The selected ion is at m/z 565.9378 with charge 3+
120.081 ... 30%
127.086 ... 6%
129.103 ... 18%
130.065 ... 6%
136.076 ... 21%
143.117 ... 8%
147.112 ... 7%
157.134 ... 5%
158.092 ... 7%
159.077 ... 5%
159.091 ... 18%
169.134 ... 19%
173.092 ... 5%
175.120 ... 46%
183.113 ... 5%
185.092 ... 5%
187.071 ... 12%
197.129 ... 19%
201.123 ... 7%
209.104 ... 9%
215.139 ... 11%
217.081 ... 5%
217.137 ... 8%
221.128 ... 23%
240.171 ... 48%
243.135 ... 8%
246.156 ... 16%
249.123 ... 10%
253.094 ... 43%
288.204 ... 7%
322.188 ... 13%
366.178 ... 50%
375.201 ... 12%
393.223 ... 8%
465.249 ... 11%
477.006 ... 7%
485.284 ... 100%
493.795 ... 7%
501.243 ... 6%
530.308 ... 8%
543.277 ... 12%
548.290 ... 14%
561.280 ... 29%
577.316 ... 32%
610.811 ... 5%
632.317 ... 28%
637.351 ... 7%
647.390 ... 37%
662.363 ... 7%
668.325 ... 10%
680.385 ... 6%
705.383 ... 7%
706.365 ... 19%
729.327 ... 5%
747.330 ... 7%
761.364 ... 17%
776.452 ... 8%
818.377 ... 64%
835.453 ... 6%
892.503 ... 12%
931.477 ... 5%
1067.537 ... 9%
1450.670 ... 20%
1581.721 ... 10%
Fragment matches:
* 175.120 = y1 +R
* 246.156 = y2 +A
* 375.201 = y3 +E
* 561.280 = y4 +W
* 632.317 = y5 +A
* 761.364 = y6 +E
* 818.377 = y7 +G
* 931.477 = y8 +I
* 249.123 = b2 +TF
* 1450.670 = b14
* 158.092 = y1-NH3
* 543.277 = y4-H2O
* 747.330 = b8-H2O
* 221.128 = a2
* 120.081 = imm F
* 159.091 = imm W
Leading candidate: TFTDAAGTIGEAWEAR - high
Modified residues: none; Precursor error: +0.9 ppm; Intensity explained: 33%; Bond coverage: 9 of 15; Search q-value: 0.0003; Protein: Methionine--tRNA ligase (metG, A0A7H8UFA0); Precursor neutral mass: 1694.792 Da; Order not fixed by the main ion series: T1-F2, T3-T8

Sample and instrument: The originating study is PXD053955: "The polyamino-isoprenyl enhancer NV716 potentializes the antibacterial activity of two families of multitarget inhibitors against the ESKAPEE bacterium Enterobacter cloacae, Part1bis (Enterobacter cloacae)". The sample was sourced from Enterobacter cloacae. Conditions of this sample: strain: ATCC 23355; material: cell lysate; extract: streptavidin enrichment of click-labelled proteins. Digested with trypsin. The peptides were measured on Q Exactive Plus. Multiply charged fragments may be listed at their singly charged m/z, since the data were charge-deconvoluted.